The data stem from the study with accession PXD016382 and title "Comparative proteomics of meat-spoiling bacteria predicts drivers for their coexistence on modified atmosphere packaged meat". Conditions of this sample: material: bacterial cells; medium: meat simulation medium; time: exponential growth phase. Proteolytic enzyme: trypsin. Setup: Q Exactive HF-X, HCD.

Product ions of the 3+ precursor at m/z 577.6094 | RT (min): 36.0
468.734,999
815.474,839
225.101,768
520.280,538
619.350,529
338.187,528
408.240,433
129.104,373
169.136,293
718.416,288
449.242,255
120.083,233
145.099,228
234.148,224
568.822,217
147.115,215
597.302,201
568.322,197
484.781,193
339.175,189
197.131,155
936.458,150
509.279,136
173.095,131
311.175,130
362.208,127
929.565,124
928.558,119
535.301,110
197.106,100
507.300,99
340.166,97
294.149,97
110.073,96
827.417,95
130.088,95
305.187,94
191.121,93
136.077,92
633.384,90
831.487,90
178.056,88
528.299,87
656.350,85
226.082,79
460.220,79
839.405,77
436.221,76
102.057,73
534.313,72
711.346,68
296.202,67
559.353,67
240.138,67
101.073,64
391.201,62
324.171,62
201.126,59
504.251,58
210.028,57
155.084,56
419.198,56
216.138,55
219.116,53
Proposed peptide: TAEKEESEGNFFGGTK - 90%
Mods: none
Elemental formula: C74H111N19O29
Mass error: +15.5 ppm
Explained intensity: 17%
Taxon: Brochothrix thermosphacta
Measured neutral mass: 1729.806 Da
Peak identities: 102.06 -> imm E, 120.08 -> imm F, 129.10 -> y_1-H2O, 130.09 -> y_1-NH3, 145.10 -> a_2, 147.12 -> y_1, 155.08 -> b_2-H2O, 173.10 -> b_2, 305.19 -> y_3, 362.21 -> y_4, 509.28 -> y_5, 656.35 -> y_6, 827.42 -> y_8